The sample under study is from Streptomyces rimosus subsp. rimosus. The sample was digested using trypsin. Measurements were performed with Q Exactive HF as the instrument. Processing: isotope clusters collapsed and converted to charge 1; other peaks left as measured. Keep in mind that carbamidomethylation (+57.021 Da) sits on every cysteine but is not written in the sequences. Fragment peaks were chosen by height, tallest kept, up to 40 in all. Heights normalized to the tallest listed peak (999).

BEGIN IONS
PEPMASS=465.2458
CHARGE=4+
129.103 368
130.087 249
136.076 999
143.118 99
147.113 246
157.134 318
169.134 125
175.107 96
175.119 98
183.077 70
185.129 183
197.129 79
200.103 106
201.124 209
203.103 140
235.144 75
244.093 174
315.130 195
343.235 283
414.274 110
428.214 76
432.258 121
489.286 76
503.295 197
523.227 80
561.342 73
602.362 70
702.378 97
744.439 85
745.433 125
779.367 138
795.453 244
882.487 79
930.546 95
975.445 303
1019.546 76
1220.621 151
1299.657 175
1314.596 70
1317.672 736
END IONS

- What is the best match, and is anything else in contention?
  LAQDIPSNHSPHFAPVK (confident)

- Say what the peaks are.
  129.103 y1-18 | 130.087 y1-17 | 147.113 y1 | 157.134 a2 | 169.134 int. PV-28 | 185.129 b2 | 197.129 int. PV | 200.103 int. AQ | 244.093 int. QD | 315.130 int. AQD | 343.235 y3 | 414.274 y4 | 428.214 b4 | 523.227 int. PSNHS | 561.342 y5 | 795.453 y7 | 882.487 y8 | 1019.546 y9 | 1220.621 y11 | 1299.657 y12-18 | 1317.672 y12

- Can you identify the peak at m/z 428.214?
  The peak at m/z 428.214 is the ion b4, which here means the first 4 residues (LAQD), charge 1+.

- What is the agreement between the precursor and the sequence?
  We calculate m/z 465.2456, so the error is +0.4 ppm.